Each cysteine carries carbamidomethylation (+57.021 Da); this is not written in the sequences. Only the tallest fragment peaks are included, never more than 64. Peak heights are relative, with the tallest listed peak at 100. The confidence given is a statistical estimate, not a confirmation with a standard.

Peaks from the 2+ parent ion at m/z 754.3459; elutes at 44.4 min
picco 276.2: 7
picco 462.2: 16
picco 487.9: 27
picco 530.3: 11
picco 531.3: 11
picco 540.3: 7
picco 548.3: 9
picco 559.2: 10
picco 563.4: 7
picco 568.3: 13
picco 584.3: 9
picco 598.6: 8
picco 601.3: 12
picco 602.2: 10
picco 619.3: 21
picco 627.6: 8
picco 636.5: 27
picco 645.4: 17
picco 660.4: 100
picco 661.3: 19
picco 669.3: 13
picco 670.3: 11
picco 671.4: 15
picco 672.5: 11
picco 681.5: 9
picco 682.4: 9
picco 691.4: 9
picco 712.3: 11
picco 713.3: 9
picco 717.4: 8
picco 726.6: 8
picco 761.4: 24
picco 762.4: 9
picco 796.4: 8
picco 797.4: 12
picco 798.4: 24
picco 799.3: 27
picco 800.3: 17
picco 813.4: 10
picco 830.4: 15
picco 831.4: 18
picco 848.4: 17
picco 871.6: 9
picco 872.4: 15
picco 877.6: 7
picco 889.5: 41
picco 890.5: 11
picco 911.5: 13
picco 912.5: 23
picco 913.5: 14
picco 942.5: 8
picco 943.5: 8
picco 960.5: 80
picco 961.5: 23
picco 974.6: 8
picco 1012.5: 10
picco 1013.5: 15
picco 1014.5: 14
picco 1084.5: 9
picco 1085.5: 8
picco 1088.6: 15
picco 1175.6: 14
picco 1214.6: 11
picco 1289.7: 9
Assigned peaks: {"y2": 276.2, "y3": 462.2, "y4": 563.4, "y5": 660.4, "y6": 761.4, "y7": 889.5, "y8": 960.5, "y9": 1088.6, "y10": 1175.6, "y11": 1289.7, "y11^2": 645.4, "b5": 548.3, "b6": 619.3, "b8": 848.4, "y7-NH3": 872.4, "y8-H2O": 942.5, "b5-H2O": 530.3, "b5-NH3": 531.3, "b6-H2O": 601.3, "b8-H2O": 830.4, "b8-NH3": 831.4, "b11-H2O": 1214.6, "y5 isotope": 661.3, "y6 isotope": 762.4, "y7 isotope": 890.5, "y8 isotope": 961.5}
Shortlist:
* SMNSQAQTPTWEK (confidence 99%)
Elemental formula: C63H98N18O23S
Monoisotopic mass: 1506.6773 Da
Precursor mass error: -0.0 ppm
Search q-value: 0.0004
Source protein: Uncharacterized protein (mhp493, Q600G2)
Taxon: Mesomycoplasma hyopneumoniae
Peptide ends: one end was not made by the enzyme
Residues the ladder does not order: S1-M2, E12-K13

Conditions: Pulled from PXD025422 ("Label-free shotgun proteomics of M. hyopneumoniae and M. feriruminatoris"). The study's record names Mesomycoplasma hyopneumoniae 232 and Mycoplasma feriruminatoris. Conditions of this sample: strain: 232; material: cells; medium: Hayflick medium without glucose with 0.5% sodium pyruvate; time: 48 h growth. Peptides were produced with trypsin as the protease. Spectra were recorded on LTQ Orbitrap Velos using CID fragmentation. MS2 resolution: low (0.5 m/z tolerance).